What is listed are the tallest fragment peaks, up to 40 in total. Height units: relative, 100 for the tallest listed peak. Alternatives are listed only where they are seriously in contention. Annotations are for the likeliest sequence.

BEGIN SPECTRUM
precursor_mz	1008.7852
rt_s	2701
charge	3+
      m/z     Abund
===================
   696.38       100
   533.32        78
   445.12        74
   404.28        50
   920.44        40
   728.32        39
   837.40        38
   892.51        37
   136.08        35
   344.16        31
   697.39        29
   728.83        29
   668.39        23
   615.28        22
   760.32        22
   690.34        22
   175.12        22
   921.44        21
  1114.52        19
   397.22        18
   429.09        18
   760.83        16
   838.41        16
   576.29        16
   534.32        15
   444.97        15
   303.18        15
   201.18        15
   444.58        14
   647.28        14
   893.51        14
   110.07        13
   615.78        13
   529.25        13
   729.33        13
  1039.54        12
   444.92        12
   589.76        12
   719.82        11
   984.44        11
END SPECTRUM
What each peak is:
- Y immonium, 136.08
- y1+, 175.12
- b11++, 837.40
- b7+, 1114.52
Peptide matches: {"[+304.2054]-TC[+57.0215]GSFQENWVC[+57.0215]LTC[+57.0215]YQVYC[+57.0215]SR via the M+2 peak": 0.55, "none of these": 0.45}
Measured neutral mass: 3023.334 Da (M+2 peak)

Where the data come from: Sampled organism(s): Rattus rattus. Proteins digested, iTRAQ 8-plex labelled, pooled, fractionated by liquid chromatography (fractions each run separately), analysed by LC-MS/MS on LTQ Orbitrap Velos. Experimental condition: material: INS-1E insulinoma cells; strain: INS-1E. Digested with trypsin. The peptide ions were fragmented by HCD; the mass spectrometer was LTQ Orbitrap Velos. MS2 resolution: low (0.5 m/z tolerance).